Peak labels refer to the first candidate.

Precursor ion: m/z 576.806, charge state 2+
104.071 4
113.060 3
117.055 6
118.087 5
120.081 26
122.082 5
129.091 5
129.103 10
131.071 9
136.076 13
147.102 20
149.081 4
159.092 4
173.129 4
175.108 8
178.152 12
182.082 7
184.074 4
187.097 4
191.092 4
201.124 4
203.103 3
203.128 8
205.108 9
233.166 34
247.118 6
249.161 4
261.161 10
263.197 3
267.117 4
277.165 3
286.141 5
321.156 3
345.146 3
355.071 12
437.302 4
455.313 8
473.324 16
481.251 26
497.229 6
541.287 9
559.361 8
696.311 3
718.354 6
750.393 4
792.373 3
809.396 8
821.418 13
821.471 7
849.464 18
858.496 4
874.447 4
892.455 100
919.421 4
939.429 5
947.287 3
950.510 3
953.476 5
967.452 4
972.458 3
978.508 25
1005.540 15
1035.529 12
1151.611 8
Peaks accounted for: 118.087 = y1 +V | 175.108 = y2 +G | 821.418 = y7 | 892.455 = y8 +A | 1005.540 = y9 +L | 261.161 = b2 +FL | 750.393 = b6 | 849.464 = b7 +V | 978.508 = b8 +E | 1035.529 = b9 +G | 286.141 = y3-H2O | 874.447 = y8-H2O | 233.166 = a2 | 821.471 = a7 | 950.510 = a8 | 120.081 = immonium F
Candidate: FLADRFVEGV - very strong
Modifications: none | Elemental formula: C54H81N13O15 | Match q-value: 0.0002 | Protein: Methionine--tRNA ligase, cytoplasmic (MARS1, P56192) | Organism: Homo sapiens | Measured neutral mass: 1151.597 Da

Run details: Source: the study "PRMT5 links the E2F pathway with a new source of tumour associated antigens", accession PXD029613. Sample from Homo sapiens. Conditions of this sample: strain: HCT116; material: colon cancer cells. The samples were not digested with a protease. Note that the instrument was Orbitrap Fusion Lumos.